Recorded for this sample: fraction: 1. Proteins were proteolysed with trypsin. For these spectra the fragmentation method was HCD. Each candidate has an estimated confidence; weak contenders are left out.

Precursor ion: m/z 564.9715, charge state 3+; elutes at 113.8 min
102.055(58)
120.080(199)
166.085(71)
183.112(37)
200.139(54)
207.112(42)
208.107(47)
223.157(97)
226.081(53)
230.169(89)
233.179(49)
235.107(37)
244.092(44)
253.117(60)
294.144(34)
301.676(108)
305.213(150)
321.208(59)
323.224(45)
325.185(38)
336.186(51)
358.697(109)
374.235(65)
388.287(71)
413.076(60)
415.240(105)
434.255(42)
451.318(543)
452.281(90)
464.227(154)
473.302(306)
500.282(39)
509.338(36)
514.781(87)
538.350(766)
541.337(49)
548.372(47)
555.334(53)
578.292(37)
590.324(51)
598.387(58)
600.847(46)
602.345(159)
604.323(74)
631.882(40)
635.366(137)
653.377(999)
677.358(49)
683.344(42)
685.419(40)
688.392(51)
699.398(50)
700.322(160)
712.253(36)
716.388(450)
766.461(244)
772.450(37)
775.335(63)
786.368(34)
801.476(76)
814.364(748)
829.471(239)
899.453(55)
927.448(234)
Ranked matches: {"(+304.21)-S(+79.97)VENLLDSK(+304.21)": "98%"}
PTMs: a TMTpro tag on the N-terminus, phosphorylation on S1 and a TMTpro tag on K9
Theoretical neutral mass: 1691.8992 Da
Precursor mass error: -3.9 ppm
Matched intensity: 65%
Backbone bonds with an ion: 6 of 8
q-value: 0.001
Measured neutral mass: 1691.893 Da
Order taken from the database: S1-E3
Peak annotations: 451.318 [y1], 538.350 [y2], 653.377 [y3], 766.461 [y4], 700.322 [b3], 814.364 [b4], 927.448 [b5], 635.366 [y3-H2O], 473.302 [b2-H3PO4], 602.345 [b3-H3PO4], 716.388 [b4-H3PO4], 829.471 [b5-H3PO4], 786.368 [a4], 899.453 [a5], 226.081 [int EN-H2O], 244.092 [int EN], 102.055 [imm. E], 305.213 [intact tag]